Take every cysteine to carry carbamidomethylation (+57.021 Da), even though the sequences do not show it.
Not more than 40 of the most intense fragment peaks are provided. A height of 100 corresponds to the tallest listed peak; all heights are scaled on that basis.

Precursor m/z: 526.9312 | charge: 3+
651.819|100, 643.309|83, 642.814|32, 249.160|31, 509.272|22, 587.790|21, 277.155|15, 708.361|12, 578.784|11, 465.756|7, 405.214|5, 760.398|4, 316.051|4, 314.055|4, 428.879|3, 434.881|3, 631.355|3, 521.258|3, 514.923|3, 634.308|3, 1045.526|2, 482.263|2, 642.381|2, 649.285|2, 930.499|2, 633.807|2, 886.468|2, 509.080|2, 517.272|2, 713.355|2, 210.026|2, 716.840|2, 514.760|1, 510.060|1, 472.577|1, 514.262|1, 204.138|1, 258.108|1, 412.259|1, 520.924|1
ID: YLQEN(+0.98)GIESHFIK, probability 99%
PTMs: deamidation on N5 | Theoretical neutral mass: 1577.7726 Da | Explained intensity: 86% | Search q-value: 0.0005 | From protein: Phosphoribosylaminoimidazole-succinocarboxamide synthase (purC, P65891) | Location: 57-69 | Protein's organism: Staphylococcus aureus
Assignments:
651.819|100 <y11^2+>, 643.309|83 <y11-NH3^2+>, 642.814|32 <y11-H2O^2+>, 249.160|31 <a2>, 509.272|22 <?>, 587.790|21 <y10^2+>, 277.155|15 <b2>, 708.361|12 <y12^2+>, 578.784|11 <y10-H2O^2+>, 465.756|7 <y8^2+>, 405.214|5 <b3>, 760.398|4 <y6>, 316.051|4 <?>, 314.055|4 <?>, 428.879|3 <?>, 434.881|3 <y11^3+>, 631.355|3 <y5>, 521.258|3 <parent-NH3^3+>, 514.923|3 <?>, 634.308|3 <?>, 1045.526|2 <y9>, 482.263|2 <?>, 642.381|2 <?>, 649.285|2 <b5>, 930.499|2 <y8>, 633.807|2 <?>, 886.468|2 <?>, 509.080|2 <?>, 517.272|2 <?>, 713.355|2 <?>, 210.026|2 <?>, 716.840|2 <b12^2+>, 514.760|1 <y9-NH3^2+>, 510.060|1 <?>, 472.577|1 <y12^3+>, 514.262|1 <y9-H2O^2+>, 204.138|1 <y3^2+>, 258.108|1 <internal QE>, 412.259|1 <?>, 520.924|1 <parent-H2O^3+>

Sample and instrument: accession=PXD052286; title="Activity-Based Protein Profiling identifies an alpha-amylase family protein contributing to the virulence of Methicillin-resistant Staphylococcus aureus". Organism of origin: Staphylococcus aureus. Experimental condition: strain: USA300 JE2; material: cells; medium: tryptic soy agar with 100 mM MgCl2; time: 24 h growth; extract: streptavidin enrichment of probe-labelled proteins. Protease for the digest: trypsin. Spectra were acquired by CID fragmentation; the instrument was LTQ Orbitrap.